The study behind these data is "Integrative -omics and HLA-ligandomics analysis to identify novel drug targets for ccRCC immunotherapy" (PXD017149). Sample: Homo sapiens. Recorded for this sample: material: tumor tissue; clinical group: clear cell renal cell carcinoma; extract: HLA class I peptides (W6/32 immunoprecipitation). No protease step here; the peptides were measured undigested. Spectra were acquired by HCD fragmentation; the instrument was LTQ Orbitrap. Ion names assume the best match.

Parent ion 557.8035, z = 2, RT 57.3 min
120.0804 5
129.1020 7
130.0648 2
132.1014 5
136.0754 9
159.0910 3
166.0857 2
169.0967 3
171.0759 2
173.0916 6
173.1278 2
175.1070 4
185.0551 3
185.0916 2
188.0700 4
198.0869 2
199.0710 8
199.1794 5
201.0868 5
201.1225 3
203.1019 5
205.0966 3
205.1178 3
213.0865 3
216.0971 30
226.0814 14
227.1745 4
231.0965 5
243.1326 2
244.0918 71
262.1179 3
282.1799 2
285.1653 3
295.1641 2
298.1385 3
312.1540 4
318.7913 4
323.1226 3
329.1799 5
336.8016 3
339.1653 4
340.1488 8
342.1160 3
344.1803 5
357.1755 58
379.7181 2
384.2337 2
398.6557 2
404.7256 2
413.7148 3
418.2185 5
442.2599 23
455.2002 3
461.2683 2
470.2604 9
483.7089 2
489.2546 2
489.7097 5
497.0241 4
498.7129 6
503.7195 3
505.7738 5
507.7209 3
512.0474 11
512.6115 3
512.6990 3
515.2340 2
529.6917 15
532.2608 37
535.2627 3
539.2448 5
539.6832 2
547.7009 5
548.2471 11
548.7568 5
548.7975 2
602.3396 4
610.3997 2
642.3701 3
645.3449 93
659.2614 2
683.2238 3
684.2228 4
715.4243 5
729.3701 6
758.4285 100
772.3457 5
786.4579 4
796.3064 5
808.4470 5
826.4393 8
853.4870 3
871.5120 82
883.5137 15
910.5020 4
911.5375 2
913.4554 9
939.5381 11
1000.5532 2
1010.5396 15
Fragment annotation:
y1 +W	205.0966
y2 +G	262.1179
y3 +R	418.2185
y4 +N	532.2608
y5 +L	645.3449
y6 +L	758.4285
y6++	379.7181
y7 +L	871.5120
y8 +E	1000.5532
b2 +NE	244.0918
b3 +L	357.1755
b4 +L	470.2604
b7 +LNR	853.4870
b8 +G	910.5020
y4-NH3	515.2340
b2-H2O	226.0814
b3-H2O	339.1653
b3-NH3	340.1488
a2	216.0971
a3	329.1799
precursor-H2O++	548.7975
internal-LL-CO	199.1794
internal-LL	227.1745
internal-EL	243.1326
internal-LNR	384.2337
Imm-W	159.0910
What it could be:
  NELLLNRGW (almost certain, 99%)
Modified residues: none | Formula: C50H79N15O14 | Explained intensity: 61% | Bond coverage: 8 of 8 | Protein: Amino acid transporter heavy chain SLC3A1 (SLC3A1, Q07837) | Protein's organism: Homo sapiens | Precursor neutral mass: 1113.592 Da | Order taken from the database: none
Probable co-eluting peptide: TEPALLQRW, charge 2, m/z 557.31; its peaks: b2 231.0965, y3 489.2546, y4 602.3396, y5 715.4243, y6 786.4579, y7 883.5137